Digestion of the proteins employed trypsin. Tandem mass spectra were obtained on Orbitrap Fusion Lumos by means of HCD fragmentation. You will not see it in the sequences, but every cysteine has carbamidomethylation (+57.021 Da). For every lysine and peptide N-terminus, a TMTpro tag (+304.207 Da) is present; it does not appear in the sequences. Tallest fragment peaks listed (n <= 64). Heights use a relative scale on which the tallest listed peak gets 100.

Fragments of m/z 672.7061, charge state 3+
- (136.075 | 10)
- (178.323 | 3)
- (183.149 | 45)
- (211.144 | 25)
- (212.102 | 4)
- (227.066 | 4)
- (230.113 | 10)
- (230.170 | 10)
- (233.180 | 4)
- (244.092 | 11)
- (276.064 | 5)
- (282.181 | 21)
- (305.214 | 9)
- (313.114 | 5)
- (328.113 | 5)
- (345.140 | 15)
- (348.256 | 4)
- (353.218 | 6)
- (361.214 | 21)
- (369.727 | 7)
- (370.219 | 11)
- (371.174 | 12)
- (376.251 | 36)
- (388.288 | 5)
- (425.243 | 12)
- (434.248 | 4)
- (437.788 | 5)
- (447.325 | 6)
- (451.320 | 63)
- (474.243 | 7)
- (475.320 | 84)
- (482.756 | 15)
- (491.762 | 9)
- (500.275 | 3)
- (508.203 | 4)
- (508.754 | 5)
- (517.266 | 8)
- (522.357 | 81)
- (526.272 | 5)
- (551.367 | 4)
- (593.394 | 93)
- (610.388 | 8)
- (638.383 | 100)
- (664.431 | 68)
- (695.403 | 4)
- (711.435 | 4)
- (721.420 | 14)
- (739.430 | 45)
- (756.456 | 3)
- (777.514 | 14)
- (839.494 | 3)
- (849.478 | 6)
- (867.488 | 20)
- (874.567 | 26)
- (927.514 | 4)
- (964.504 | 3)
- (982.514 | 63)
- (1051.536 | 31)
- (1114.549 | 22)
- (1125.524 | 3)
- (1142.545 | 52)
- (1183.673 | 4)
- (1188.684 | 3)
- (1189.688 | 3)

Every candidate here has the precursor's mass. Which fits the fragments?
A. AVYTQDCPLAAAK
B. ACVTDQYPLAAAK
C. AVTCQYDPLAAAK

Choice A, AVYTQDCPLAAAK. Matching b and y ions: 14 for A, 9 for B and 10 for C.

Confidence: 99%
Fragment ions:
Y immonium: 136.075
internal-PL-CO: 183.149
internal-PL: 211.144
internal-TQ-H2O: 212.102
internal-TQ: 230.113
internal-QD: 244.092
internal-DC: 276.064
internal-PLA: 282.181
intact tag: 305.214
internal-TQD: 345.140
a1: 348.256
internal-PLAA: 353.218
internal-CPL: 371.174
b1: 376.251
y6++: 437.788
a2: 447.325
y1: 451.320
b2: 475.320
internal-YTQD: 508.203
y2: 522.357
y3: 593.394
a3: 610.388
b3: 638.383
y4: 664.431
a4: 711.435
b4-H2O: 721.420
b4: 739.430
y5: 777.514
a5: 839.494
b5-H2O: 849.478
b5: 867.488
y6: 874.567
b6-H2O: 964.504
b6: 982.514
a7: 1114.549
b7-NH3: 1125.524
b7: 1142.545